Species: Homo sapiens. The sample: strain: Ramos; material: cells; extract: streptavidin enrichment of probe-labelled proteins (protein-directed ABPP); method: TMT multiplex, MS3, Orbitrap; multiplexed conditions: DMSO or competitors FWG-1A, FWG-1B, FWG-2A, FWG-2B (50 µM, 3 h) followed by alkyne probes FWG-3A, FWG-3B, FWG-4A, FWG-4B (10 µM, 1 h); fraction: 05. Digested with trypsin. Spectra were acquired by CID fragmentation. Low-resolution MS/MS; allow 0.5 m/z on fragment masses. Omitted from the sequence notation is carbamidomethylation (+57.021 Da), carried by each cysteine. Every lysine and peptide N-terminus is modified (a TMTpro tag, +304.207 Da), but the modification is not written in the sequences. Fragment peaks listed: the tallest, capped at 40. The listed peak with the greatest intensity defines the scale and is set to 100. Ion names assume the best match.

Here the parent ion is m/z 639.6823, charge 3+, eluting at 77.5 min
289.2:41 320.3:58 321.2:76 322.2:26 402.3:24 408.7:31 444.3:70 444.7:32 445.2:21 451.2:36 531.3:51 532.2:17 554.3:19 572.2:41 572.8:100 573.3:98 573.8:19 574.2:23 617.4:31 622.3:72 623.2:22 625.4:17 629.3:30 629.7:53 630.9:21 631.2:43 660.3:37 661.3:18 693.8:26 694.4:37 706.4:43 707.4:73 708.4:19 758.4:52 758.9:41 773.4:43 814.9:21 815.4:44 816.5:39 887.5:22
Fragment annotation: 289.2 is y2; 402.3 is y3; 531.3 is y4; 660.3 is y5; 773.4 is y6; 617.4 is b3; 887.5 is b6; 572.8 is b8(2+); 629.7 is b9(2+); 694.4 is b10(2+); 758.4 is b11(2+); 815.4 is b12(2+); 532.2 is y4 13C; 661.3 is y5 13C
Top hit: ALQAQAQELEELNR - 99%
PTMs: only the fixed ones
Elemental formula: C75[13C]7H138N22[15N]2O28
Precursor mass error: -1.9 ppm
Explained intensity: 36%
Bond coverage: 7 of 13
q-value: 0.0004
Protein match: Ras association domain-containing protein 7 (RASSF7, Q02833)
Position in protein: 272-285
Organism: Homo sapiens
Observed mass: 1916.025 Da
Order not fixed by the main ion series: A1-Q3, A4-A6, Q7-E8, N13-R14